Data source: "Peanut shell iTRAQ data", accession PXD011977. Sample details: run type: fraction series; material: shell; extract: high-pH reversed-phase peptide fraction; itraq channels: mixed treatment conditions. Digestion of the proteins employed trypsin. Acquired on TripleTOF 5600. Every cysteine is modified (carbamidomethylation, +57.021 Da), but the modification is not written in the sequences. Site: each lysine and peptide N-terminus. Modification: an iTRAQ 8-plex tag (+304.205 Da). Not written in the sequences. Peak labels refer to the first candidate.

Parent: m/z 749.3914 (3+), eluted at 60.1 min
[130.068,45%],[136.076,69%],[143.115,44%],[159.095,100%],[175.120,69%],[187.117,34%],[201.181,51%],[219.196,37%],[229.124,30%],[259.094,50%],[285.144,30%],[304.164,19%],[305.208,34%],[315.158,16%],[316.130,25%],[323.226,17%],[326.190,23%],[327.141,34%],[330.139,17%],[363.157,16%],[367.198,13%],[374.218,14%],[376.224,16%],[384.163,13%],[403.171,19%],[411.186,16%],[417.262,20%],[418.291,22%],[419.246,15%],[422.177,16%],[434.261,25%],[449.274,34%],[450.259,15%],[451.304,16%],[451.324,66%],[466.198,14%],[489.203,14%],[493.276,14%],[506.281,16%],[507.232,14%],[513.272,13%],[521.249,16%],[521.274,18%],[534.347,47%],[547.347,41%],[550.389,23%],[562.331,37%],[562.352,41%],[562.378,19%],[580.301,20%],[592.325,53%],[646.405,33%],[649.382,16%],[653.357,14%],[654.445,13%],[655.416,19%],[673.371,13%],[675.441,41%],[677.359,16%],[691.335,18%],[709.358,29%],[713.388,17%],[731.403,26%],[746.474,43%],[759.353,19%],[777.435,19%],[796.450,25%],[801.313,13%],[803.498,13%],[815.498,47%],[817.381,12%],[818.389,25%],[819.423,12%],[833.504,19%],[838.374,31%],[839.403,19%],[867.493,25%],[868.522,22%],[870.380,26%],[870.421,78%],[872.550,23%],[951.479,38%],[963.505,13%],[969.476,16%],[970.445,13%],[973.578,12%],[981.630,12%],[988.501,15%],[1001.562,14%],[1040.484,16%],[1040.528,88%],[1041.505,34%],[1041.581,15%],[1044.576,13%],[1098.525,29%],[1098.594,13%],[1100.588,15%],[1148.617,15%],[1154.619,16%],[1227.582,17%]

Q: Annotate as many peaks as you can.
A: y1 at 175.120, y2 at 304.164, y4 at 580.301, y5 at 709.358, y7 at 951.479, y8 at 1098.525, y9 at 1227.582, b2 at 449.274, b3 at 562.352, b4 at 675.441, b5 at 746.474, b6 at 833.504, b8 at 1148.617, y5-18 at 691.335, y6-17^2+ at 411.186, b6-18 at 815.498, b7-18 at 1001.562, a3 at 534.347, immonium Y at 136.076, immonium W at 159.095

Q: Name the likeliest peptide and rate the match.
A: SGLIASWEFLEEYIER
ID confidence: 99%